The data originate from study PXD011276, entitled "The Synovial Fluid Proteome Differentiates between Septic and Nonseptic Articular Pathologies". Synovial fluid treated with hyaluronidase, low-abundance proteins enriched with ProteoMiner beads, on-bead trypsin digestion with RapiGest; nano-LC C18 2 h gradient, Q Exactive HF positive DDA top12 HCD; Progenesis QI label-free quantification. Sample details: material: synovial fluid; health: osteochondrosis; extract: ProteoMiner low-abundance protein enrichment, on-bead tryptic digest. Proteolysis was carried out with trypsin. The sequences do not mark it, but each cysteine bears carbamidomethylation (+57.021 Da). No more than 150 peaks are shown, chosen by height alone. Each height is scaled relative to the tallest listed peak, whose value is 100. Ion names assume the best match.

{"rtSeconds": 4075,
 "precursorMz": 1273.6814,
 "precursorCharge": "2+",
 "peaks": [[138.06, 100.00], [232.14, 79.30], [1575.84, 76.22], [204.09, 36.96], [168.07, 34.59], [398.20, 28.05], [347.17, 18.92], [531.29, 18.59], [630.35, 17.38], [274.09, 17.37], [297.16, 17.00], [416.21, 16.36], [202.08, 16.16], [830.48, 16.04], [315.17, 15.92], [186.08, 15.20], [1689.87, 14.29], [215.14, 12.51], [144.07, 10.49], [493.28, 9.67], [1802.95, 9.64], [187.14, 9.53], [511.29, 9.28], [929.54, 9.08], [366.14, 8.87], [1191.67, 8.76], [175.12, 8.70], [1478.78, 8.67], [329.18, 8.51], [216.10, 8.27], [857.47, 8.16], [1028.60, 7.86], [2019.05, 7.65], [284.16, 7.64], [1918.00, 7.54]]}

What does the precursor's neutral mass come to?
2545.348 Da, found by subtracting 1.00728 from the m/z and multiplying the difference by 2.

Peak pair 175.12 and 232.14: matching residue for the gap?
Observed difference: 57.02. Matching residue: glycine (G). Residue mass: 57.02.

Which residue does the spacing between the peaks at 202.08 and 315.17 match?
The difference is 113.09, which corresponds to leucine or isoleucine (L/I), residue mass 113.08.

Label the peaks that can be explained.
y1 +R 175.12; y2 +G 232.14; y3 +N[+0.9840] 347.17; y5 +AL 531.29; y8 +SIV 830.48; y9 +V 929.54; y10 +V 1028.60; y11 +Y 1191.67; y14 +GTE 1478.78; y15 +P 1575.84; y16 +N 1689.87; y17 +L 1802.95; b2 +NS 202.08; b3 +I 315.17; b4 +T 416.21; b6 +LT 630.35; b8 +NL 857.47; b3-H2O 297.16; b4-H2O 398.20; b5-H2O 511.29; int(IT-CO) 187.14; int(IT) 215.14; int(TN) 216.10; int(LTN) 329.18

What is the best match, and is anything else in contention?
NSITLTNLNPGTEYVVSIVALN[+0.9840]GR
Confidence: 99%